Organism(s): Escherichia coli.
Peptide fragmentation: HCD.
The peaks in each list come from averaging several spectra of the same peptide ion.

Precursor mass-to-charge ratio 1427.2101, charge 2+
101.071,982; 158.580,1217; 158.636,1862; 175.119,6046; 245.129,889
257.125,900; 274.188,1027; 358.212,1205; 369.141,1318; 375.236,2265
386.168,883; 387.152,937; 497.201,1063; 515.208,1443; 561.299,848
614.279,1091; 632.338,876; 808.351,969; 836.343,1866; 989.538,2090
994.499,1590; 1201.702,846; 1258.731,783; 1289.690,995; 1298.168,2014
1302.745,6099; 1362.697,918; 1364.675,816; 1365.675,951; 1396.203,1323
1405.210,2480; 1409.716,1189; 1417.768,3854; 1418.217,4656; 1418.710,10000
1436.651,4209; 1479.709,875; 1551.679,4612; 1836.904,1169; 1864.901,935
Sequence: EEQQVAESIALTDDTLVPFLAGETVR and a sodium ion in place of a proton (+21.982 Da), position not fixed by the fragments (confidence 99%)
Matched peaks: 101.07 -> imm(Q), 175.12 -> y1, 245.13 -> int PF, 257.13 -> int QQ, 274.19 -> y2, 358.21 -> y3-NH3, 369.14 -> b3-H2O, 375.24 -> y3, 386.17 -> int EQQ, 387.15 -> b3, 497.20 -> b4-H2O, 515.21 -> b4, 561.30 -> y5, 614.28 -> b5, 632.34 -> y6, 808.35 -> a7, 836.34 -> b7, 989.54 -> y9, 1201.70 -> y11, 1298.17 -> y24 2+, 1302.75 -> y12, 1362.70 -> y25 2+, 1417.77 -> y13, 1418.22 -> parent-H2O 2+, 1418.71 -> parent-NH3 2+, 1436.65 -> b13, 1551.68 -> b14, 1836.90 -> a17, 1864.90 -> b17